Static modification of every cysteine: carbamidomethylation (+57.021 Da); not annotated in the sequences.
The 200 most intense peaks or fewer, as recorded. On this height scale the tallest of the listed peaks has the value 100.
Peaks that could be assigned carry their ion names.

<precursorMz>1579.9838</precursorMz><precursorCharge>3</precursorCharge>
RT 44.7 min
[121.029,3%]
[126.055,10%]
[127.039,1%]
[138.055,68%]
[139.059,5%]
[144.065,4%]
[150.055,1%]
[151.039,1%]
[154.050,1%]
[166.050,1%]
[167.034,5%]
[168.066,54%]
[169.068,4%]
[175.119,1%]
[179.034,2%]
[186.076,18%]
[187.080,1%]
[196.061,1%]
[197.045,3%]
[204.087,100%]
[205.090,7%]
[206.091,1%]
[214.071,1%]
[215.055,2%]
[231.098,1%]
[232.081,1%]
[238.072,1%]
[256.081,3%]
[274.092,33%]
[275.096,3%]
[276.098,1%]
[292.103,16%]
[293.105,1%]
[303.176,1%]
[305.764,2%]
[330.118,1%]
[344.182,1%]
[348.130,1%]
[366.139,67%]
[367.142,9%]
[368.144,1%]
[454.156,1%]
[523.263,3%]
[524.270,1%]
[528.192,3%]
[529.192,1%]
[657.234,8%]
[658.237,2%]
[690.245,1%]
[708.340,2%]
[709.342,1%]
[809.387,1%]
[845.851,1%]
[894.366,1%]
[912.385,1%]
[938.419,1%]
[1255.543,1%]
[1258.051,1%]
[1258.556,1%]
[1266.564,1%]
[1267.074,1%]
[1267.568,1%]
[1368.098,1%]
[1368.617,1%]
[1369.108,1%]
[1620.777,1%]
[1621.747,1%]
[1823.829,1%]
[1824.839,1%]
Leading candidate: no peptide assigned

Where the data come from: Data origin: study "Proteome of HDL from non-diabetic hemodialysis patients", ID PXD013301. The sample was taken from Homo sapiens. Recorded for this sample: material: HDL from plasma; clinical group: hemodialysis, non-diabetic. Digestion enzyme: trypsin. Spectrometer: Q Exactive.